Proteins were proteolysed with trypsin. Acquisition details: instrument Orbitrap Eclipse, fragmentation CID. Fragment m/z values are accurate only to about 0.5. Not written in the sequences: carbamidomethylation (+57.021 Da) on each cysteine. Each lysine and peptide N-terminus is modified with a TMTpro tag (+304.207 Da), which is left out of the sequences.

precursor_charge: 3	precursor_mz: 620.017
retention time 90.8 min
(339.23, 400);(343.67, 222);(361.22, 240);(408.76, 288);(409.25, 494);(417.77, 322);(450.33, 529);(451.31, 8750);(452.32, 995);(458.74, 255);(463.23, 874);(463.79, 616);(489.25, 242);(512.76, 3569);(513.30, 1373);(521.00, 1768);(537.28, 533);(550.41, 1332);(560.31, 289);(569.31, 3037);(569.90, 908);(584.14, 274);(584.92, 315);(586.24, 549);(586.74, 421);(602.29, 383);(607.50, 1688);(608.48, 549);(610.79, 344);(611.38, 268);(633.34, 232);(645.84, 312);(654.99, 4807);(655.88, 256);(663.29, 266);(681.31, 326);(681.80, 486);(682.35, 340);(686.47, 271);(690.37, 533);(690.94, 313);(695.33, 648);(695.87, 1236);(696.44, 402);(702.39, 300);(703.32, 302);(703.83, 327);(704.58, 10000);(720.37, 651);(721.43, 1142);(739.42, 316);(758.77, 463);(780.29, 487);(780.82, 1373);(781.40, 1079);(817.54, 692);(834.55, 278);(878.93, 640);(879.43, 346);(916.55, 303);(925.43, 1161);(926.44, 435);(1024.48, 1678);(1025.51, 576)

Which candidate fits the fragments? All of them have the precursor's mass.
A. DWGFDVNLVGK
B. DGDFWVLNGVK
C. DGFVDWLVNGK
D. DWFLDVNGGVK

Answer: B

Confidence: 0.99
Fragment ions: 451.31 y_1, 550.41 y_2, 607.50 y_3, 721.43 y_4, 834.55 y_5, 417.77 y_5++, 739.42 b_4, 925.43 b_5, 463.23 b_5++, 1024.48 b_6, 512.76 b_6++, 569.31 b_7++, 654.99 b_9++, 704.58 b_10++, 452.32 y_1 iso1, 608.48 y_3 iso1, 926.44 b_5 iso1, 1025.51 b_6 iso1